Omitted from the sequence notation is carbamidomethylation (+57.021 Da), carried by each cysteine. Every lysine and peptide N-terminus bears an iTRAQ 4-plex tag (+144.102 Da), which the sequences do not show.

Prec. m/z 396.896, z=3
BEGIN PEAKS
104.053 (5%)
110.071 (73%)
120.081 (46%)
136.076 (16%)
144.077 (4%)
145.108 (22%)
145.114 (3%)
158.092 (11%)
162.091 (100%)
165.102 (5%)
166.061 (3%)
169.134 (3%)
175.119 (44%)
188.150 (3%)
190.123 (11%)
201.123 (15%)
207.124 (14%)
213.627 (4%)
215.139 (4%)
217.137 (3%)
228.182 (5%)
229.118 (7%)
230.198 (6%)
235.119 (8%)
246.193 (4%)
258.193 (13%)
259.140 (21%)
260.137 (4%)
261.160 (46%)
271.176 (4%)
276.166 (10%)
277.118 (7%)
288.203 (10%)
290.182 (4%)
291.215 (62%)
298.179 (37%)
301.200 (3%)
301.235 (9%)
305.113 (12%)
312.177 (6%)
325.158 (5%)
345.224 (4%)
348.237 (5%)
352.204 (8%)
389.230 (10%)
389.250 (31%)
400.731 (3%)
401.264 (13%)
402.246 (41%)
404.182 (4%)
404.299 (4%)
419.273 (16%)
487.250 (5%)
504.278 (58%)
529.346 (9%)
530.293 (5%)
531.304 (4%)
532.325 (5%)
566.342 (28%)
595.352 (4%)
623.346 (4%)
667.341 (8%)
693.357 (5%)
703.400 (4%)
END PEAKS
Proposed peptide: IMPHFQK
Match probability: 0.99
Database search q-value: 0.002
Source protein: Protein disulfide-isomerase A5 (Pdia5, Q921X9)
Location: 186-192
Taxon: Mus musculus
Neutral mass: 1187.666 Da
Fragment matches:
y1: 291.215
y2: 419.273
y3: 566.342
y4: 703.400
y4++: 352.204
y5++: 400.731
b1: 258.193
b2: 389.230
b4: 623.346
b4++: 312.177
y2-H2O: 401.264
y2-NH3: 402.246
a1: 230.198
a4: 595.352
imm(M): 104.053
imm(H): 110.071
imm(F): 120.081
cleaved tag: 145.108

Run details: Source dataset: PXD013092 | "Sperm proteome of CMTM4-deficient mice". In terms of species, the sample is from Mus musculus. Sample conditions: material: sperm; itraq mix: Cmtm4 knockout and wild type. Peptides were produced with trypsin as the protease. Instrument of acquisition: Q Exactive.